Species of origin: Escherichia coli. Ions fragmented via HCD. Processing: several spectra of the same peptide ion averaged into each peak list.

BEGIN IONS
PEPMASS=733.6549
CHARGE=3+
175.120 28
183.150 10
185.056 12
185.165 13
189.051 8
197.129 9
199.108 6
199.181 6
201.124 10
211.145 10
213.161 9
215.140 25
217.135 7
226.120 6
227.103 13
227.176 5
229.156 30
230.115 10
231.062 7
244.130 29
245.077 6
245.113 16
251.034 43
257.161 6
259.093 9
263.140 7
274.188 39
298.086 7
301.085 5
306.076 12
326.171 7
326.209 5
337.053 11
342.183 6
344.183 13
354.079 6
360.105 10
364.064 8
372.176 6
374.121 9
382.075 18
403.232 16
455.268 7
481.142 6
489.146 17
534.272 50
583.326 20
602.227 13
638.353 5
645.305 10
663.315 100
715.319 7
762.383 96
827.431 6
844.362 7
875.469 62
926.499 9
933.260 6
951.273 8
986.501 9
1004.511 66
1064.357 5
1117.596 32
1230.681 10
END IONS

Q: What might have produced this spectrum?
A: C(diox)DMVDDEELLELVEMEVR [almost certain]

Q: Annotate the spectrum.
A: y1 (175.12), int(LV-CO) (185.17), int(LL-CO) (199.18), int(LV) (213.16), int(LL) (227.18), int(DD) (231.06), int(DE) (245.08), b2 (251.03), y2-NH3 (257.16), int(EE) (259.09), y2 (274.19), a3 (354.08), int(DDE) (360.11), b3-H2O (364.06), int(EEL) (372.18), int(DEE) (374.12), b3 (382.08), y3 (403.23), b4 (481.14), int(DDEE) (489.15), y4 (534.27), y5-H2O (645.31), y5 (663.32), y6 (762.38), y7 (875.47), b8-H2O (951.27), y8-H2O (986.50), y8 (1004.51), b9-H2O (1064.36), y9 (1117.60), y10 (1230.68)

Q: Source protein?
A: Elongation factor Tu 2 (tufB, P0CE48), residues 138 to 155 (other genes whose proteins hold it: 1).

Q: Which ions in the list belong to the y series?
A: y1, y2, y3, y4, y5, y6, y7, y8, y9 and y10.

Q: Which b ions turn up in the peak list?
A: b2, b3 and b4.